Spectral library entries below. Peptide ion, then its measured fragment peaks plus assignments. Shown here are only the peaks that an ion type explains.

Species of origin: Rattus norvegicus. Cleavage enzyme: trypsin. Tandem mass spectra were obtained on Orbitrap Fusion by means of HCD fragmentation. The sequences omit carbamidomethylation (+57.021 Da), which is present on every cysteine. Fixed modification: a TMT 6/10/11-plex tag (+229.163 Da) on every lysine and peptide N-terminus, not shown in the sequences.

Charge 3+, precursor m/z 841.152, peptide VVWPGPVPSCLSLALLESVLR
(133.043;7) "Imm-C(cam)"
(157.097;10) "internal PS-CO"
(175.119;20) "y1"
(185.092;6) "internal PS"
(230.170;29) "cleaved tag"
(271.176;8) "y2-NH3"
(301.244;17) "a1"
(327.112;25) "internal PSC-H2O"
(329.238;42) "b1"
(345.123;18) "internal PSC"
(387.272;7) "y3"
(428.307;84) "b2"
(458.206;9) "internal PSCL"
(474.303;32) "y4"
(586.392;21) "a3"
(603.345;17) "y5"
(614.387;100) "b3"
(711.439;7) "b4"
(716.430;21) "y6"
(768.461;91) "b5"
(829.514;24) "y7"
(900.551;41) "y8"
(936.587;26) "a7"
(964.582;56) "b7"
(1013.635;19) "y9"
(1100.667;38) "y10"
(1213.751;9) "y11"
(1373.781;8) "y12"
(1557.867;28) "y14"
Conf.: confident, 99%

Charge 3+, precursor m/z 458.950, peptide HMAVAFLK
(120.081;58) "Imm-F"
(230.170;73) "cleaved tag"
(249.638;14) "b2²⁺"
(285.157;31) "b3²⁺"
(339.235;7) "a1"
(367.230;72) "b1"
(376.276;100) "y1"
(489.360;32) "y2"
(498.270;33) "b2"
(569.307;52) "b3"
(636.428;16) "y3"
(668.375;17) "b4"
(707.465;8) "y4"
(739.412;10) "b5"
Conf.: confident, 99%

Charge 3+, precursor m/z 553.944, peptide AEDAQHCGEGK
(133.043;4) "Imm-C(cam)"
(218.059;3) "internal CG"
(230.170;28) "cleaved tag"
(273.212;4) "a1"
(298.097;7) "internal HC"
(301.207;7) "b1"
(376.276;10) "y1"
(430.250;13) "b2"
(433.297;43) "y2"
(441.219;12) "b6²⁺"
(458.729;14) "y6²⁺"
(544.330;4) "y3-H2O"
(545.277;96) "b3"
(562.340;16) "y3"
(588.320;5) "a4"
(601.351;4) "y4-H2O"
(616.314;57) "b4"
(619.362;74) "y4"
(716.378;36) "a5"
(744.373;100) "b5"
(761.381;4) "y5-H2O"
(762.367;4) "y5-NH3"
(779.392;60) "y5"
(853.436;4) "a6"
(881.430;5) "b6"
(916.450;9) "y6"
Conf.: confident, 99%